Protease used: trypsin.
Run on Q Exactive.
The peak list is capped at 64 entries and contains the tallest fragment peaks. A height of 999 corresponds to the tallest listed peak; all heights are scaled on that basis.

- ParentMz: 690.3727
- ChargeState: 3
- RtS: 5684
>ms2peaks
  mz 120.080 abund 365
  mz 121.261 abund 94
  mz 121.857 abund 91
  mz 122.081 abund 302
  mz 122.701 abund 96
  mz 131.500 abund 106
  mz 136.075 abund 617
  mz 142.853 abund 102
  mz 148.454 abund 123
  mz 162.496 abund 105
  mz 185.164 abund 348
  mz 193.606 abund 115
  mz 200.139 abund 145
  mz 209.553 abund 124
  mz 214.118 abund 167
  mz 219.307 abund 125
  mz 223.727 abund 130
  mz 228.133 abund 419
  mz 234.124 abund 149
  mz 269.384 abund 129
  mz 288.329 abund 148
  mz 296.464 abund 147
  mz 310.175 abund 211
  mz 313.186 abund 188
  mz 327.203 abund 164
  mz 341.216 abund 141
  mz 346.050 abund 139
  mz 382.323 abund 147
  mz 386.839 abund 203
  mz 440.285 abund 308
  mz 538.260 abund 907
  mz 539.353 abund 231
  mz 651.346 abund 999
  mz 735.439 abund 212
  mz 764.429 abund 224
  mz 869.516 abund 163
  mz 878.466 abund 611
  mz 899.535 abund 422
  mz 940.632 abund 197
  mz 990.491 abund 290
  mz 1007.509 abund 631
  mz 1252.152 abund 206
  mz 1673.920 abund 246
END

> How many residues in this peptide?
It contains 17 residues.

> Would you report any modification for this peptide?
No.

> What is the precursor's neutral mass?
Evaluating 3 × (m/z − 1.00728) gives 2068.096 Da.

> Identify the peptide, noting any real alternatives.
  VLINVVNFYENLLNNYK: 99%

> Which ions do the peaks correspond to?
- 120.08: imm. F
- 136.08: imm. Y
- 185.16: a2
- 200.14: int. IN-CO
- 214.12: int. NV
- 228.13: int. IN
- 310.18: y2
- 313.19: int. NVV
- 327.20: int. INV
- 341.22: int. LIN
- 440.29: b4
- 538.26: y4
- 539.35: b5
- 651.35: y5
- 735.44: b7-NH3
- 764.43: y6
- 878.47: y7
- 899.54: b8
- 990.49: y8-NH3
- 1007.51: y8